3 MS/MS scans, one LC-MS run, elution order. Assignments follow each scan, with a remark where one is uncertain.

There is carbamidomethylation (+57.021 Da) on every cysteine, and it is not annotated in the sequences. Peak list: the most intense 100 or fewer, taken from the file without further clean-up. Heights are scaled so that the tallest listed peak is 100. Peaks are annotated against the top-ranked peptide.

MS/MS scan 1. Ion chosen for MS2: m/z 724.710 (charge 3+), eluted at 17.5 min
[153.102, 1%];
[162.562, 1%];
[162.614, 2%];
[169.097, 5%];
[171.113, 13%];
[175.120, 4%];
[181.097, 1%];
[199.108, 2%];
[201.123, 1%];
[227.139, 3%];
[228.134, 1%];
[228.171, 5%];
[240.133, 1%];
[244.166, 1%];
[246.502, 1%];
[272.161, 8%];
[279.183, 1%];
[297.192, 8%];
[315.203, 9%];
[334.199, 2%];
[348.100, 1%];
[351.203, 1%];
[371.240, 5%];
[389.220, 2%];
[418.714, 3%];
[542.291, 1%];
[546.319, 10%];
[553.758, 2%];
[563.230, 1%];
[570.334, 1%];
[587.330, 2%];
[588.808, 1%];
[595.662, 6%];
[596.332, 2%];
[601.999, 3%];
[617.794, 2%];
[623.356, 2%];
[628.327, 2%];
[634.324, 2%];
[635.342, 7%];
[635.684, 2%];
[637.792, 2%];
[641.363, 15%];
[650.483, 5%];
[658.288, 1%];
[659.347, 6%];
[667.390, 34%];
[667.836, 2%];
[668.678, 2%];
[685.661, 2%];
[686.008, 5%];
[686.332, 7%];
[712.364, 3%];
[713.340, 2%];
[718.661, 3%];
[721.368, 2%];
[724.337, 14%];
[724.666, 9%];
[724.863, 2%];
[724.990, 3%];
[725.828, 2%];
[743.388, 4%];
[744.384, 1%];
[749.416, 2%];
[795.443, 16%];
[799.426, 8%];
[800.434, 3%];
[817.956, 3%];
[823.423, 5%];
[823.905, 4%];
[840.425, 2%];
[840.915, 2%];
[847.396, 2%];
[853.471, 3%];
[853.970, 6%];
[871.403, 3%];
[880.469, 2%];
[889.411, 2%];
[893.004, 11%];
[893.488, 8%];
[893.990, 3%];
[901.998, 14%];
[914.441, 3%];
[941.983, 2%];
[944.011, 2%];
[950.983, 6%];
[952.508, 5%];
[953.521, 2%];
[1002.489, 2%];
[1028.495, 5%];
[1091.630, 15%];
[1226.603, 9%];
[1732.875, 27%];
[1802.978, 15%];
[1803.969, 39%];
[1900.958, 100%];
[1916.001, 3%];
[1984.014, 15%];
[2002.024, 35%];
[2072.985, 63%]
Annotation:
175.120: y(1)
371.240: y(3)
570.334: y(5)
667.390: y(6)
334.199: y(6)++
795.443: y(7)
1091.630: y(10)
546.319: y(10)++
823.423: y(15)++
1732.875: y(16)
1900.958: y(18)
950.983: y(18)++
634.324: y(18)+++
2002.024: y(19)
171.113: b(2)
272.161: b(3)
817.956: y(16)-H3PO4++
853.471: y(17)-H3PO4++
1802.978: y(18)-H3PO4
901.998: y(18)-H3PO4++
941.983: y(18)-H2O++
1984.014: y(19)-H2O
952.508: y(19)-H3PO4++
153.102: b(2)-H2O
351.203: b(4)-H2O
244.166: a(3)
169.097: int. PA
181.097: int. TP-H2O
199.108: int. TP
201.123: int. VT
297.192: int. PAK
542.291: int. PASSAK
853.970: y(17)-H3PO4++ isotope
Candidate sequences: {"AVTPASSAKTS[Phospho]PAKQPAQPVR": "80%", "AVTPASS[Phospho]AKTSPAKQPAQPVR": "10%", "AVTPASSAKT[Phospho]SPAKQPAQPVR": "10%"}

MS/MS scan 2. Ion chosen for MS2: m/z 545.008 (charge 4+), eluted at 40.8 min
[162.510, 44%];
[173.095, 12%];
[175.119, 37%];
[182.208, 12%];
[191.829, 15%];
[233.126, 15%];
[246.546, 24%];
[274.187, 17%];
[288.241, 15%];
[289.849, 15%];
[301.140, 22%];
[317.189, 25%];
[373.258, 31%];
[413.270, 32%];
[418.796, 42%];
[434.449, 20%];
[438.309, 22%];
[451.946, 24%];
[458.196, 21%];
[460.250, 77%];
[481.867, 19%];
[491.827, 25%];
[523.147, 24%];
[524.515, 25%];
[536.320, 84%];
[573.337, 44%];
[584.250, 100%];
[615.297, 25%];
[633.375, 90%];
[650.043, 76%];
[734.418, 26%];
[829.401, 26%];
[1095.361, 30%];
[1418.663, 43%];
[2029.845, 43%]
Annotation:
175.119: y(1)
274.187: y(2)
373.258: y(3)
536.320: y(4)
633.375: y(5)
317.189: y(5)++
734.418: y(6)
584.250: b(9)++
481.867: b(11)+++
1418.663: y(11)-H2O
Candidate sequences: {"ERDKDPECHFETPYVVR": "90%"}
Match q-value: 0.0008
Residues the ladder does not order: E1-H9, F10-E11

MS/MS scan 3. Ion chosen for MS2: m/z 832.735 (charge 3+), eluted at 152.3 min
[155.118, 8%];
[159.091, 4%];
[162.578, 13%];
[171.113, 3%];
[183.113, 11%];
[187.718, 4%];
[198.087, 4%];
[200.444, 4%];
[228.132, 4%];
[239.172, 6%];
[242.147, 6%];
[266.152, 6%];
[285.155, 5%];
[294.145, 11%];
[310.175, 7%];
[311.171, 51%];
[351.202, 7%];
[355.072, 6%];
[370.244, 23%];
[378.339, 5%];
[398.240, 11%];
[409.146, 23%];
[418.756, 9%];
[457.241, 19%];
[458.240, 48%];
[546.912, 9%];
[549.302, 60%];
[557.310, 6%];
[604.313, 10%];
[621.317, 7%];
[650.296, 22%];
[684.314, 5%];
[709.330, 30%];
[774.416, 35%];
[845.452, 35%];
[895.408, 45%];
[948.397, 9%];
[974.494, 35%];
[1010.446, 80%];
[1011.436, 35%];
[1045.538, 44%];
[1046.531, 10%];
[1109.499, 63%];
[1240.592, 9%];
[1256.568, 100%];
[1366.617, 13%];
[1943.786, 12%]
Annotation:
310.175: y(2)
457.241: y(3)
604.313: y(4)
774.416: y(6)
845.452: y(7)
974.494: y(8)
1045.538: y(9)
171.113: b(2)
228.132: b(3)
285.155: b(4)
398.240: b(5)
294.145: y(4)-NH3++
1240.592: b(13)-H3PO4
370.244: a(5)
242.147: int. AGL
Candidate sequences: {"GLGGIKPS[Phospho]MSDTNLAEAGLFFYK": "45%", "GLGGIKPSMS[Phospho]DTNLAEAGLFFYK": "35%", "GLGGIKPSMSDT[Phospho]NLAEAGLFFYK": "15%"}

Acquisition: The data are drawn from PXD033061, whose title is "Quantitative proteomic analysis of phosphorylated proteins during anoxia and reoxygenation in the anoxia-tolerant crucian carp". The material is from Carassius carassius. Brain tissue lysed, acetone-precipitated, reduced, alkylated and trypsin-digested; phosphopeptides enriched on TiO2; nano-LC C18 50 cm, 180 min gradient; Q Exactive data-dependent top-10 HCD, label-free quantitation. The protease used was trypsin. Acquired on Q Exactive.